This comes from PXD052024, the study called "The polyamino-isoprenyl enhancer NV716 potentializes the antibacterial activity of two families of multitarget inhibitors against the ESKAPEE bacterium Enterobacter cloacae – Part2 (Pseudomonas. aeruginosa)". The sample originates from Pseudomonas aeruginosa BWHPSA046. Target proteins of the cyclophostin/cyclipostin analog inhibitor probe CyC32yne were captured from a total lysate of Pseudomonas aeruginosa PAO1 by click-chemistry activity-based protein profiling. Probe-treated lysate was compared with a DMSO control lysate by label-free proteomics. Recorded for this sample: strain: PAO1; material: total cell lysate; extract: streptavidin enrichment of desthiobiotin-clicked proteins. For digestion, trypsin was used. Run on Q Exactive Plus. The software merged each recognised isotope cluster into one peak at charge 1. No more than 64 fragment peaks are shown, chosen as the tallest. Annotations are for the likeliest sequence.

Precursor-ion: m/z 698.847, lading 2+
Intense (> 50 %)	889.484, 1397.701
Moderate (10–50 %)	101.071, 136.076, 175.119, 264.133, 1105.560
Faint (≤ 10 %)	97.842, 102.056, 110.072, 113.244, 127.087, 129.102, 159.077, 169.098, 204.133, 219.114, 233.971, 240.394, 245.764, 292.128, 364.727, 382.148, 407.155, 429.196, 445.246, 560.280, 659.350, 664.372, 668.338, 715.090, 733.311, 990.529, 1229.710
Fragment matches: 889.484 (y8) | 1105.560 (y10) | 264.133 (a2) | 101.071 (a1) | 136.076 (Imm-Y) | 175.119 (y1) | 292.128 (b2) | 990.529 (y9) | 664.372 (y6) | 445.246 (y8++) | 159.077 (internal GT) | 407.155 (b3) | 733.311 (b6)
Rank 1: [+57.0215]-AYDTPQGTAIFR 35%